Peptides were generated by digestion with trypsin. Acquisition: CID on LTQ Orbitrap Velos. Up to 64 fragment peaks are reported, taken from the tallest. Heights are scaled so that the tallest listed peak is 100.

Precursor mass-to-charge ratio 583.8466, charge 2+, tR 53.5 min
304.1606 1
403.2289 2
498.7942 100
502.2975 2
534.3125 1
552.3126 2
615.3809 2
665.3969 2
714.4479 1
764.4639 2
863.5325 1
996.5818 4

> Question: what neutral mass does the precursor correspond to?
By the relation M = (m/z − 1.00728) × 2, M is 1165.679 Da.

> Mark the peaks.
y(2) +ER = 304.16 | y(3) +V = 403.23 | y(4) +V = 502.30 | y(5) +L = 615.38 | y(6) +V = 714.45 | y(9) +PGQ = 996.58 | y(9)^2 = 498.79 | y(10)^2 +A = 534.31 | b(6) = 552.31 | b(7) +L = 665.40 | b(8) +V = 764.46 | b(9) +V = 863.53

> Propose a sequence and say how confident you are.
VAPGQVLVVER
Assignment confidence: very strong, 99%

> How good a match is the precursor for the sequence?
m/z (calc) = 583.8482; error = -2.8 ppm.

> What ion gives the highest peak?
For m/z 498.7942, the assignment is y(9)^2: the last 9 residues (PGQVLVVER), charge 2+.